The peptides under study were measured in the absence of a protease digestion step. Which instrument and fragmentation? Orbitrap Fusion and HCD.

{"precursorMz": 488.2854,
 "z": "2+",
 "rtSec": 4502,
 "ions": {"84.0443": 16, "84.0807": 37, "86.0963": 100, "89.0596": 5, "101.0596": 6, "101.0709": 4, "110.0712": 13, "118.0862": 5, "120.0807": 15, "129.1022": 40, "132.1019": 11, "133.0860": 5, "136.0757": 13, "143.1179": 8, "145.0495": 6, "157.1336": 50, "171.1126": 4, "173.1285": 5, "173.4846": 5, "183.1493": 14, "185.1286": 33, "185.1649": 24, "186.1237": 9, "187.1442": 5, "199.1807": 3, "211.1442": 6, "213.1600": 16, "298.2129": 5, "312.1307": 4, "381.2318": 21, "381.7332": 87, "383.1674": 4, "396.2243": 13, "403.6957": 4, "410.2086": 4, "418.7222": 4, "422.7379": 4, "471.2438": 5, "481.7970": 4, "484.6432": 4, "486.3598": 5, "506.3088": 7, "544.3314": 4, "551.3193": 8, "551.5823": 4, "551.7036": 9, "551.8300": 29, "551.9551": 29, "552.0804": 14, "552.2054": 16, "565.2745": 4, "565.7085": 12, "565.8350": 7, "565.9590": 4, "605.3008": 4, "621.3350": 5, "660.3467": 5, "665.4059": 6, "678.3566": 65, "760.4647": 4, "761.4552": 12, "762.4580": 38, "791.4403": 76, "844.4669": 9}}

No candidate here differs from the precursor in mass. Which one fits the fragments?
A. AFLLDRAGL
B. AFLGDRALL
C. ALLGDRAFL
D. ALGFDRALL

Chosen: C (ALLGDRAFL). Matching the b and y ions to the spectrum gives 3 for A, 4 for B, 10 for C and 7 for D.

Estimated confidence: 0.99
Explained peaks: 86.0963 = Imm-L/I, 120.0807 = Imm-F, 132.1019 = y1, 157.1336 = a2, 185.1286 = b2, 298.2129 = b3, 396.2243 = y7 2+, 422.7379 = b8 2+, 506.3088 = y4, 621.3350 = y5, 660.3467 = y6-H2O, 678.3566 = y6, 791.4403 = y7, 844.4669 = b8